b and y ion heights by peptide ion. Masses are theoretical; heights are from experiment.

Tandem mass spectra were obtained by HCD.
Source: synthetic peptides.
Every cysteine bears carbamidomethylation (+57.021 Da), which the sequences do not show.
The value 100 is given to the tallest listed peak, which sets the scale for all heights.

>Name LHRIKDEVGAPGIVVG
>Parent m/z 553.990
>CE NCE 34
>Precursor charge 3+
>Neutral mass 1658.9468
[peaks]
Mz 175.108 Int 61 <y2> / Mz 251.150 Int 13 <b2>
Mz 274.176 Int 3 <y3> / Mz 407.251 Int 9 <b3>
Mz 446.754 Int 1 <b7++> / Mz 496.288 Int 5 <b8++>
Mz 520.335 Int 4 <b4> / Mz 524.799 Int 3 <b9++>
Mz 560.317 Int 33 <b10++> / Mz 608.844 Int 5 <b11++>
Mz 637.354 Int 100 <b12++> / Mz 648.430 Int 3 <b5>
Mz 693.896 Int 95 <b13++> / Mz 743.430 Int 28 <b14++>
Mz 763.457 Int 6 <b6> / Mz 892.500 Int 4 <b7>
Mz 991.568 Int 7 <b8> / Mz 1048.590 Int 5 <b9>
Mz 1119.627 Int 31 <b10> / Mz 1273.701 Int 5 <b12>
Mz 1386.785 Int 1 <b13>

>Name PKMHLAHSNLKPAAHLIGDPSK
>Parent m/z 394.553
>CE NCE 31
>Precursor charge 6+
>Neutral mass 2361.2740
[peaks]
Mz 147.113 Int 32 <y1> / Mz 166.102 Int 26 <y3++>
Mz 226.155 Int 20 <b2> / Mz 234.145 Int 60 <y2>
Mz 247.631 Int 6 <b4++> / Mz 272.483 Int 4 <b7+++>
Mz 304.173 Int 5 <b5++> / Mz 331.198 Int 100 <y3>
Mz 339.508 Int 5 <b9+++> / Mz 339.691 Int 3 <b6++>
Mz 357.195 Int 9 <b3> / Mz 377.203 Int 23 <b10+++>
Mz 408.221 Int 16 <b7++> / Mz 451.737 Int 8 <b8++>
Mz 494.254 Int 6 <b4> / Mz 499.610 Int 17 <b14+++>
Mz 503.246 Int 28 <y5> / Mz 508.758 Int 29 <b9++>
Mz 545.296 Int 59 <b15+++> / Mz 553.304 Int 4 <y11++>
Mz 565.300 Int 17 <b10++> / Mz 582.991 Int 8 <b16+++>
Mz 607.338 Int 6 <b5> / Mz 616.330 Int 5 <y6>
Mz 678.376 Int 12 <b6> / Mz 729.414 Int 5 <y7>
Mz 815.435 Int 5 <b7>

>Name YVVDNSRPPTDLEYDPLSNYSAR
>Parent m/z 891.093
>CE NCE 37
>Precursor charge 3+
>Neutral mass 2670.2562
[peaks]
Mz 175.119 Int 15 <y1> / Mz 246.156 Int 3 <y2>
Mz 263.139 Int 30 <b2> / Mz 333.188 Int 5 <y3>
Mz 454.235 Int 5 <y8++> / Mz 466.235 Int 1 <b8++>
Mz 477.234 Int 1 <b4> / Mz 496.251 Int 6 <y4>
Mz 593.280 Int 2 <y10++> / Mz 610.294 Int 7 <y5>
Mz 697.326 Int 22 <y6> / Mz 810.410 Int 10 <y7>
Mz 834.410 Int 6 <b7> / Mz 907.463 Int 100 <y8>
Mz 1022.490 Int 7 <y9> / Mz 1041.000 Int 2 <y18++>
Mz 1098.022 Int 4 <y19++> / Mz 1155.535 Int 4 <y20++>
Mz 1185.553 Int 6 <y10> / Mz 1205.069 Int 9 <y21++>
Mz 1244.591 Int 8 <b11> / Mz 1314.596 Int 2 <y11>
Mz 1427.680 Int 4 <y12> / Mz 1486.717 Int 3 <b13>
Mz 1764.807 Int 2 <b15> / Mz 1837.860 Int 1 <y16>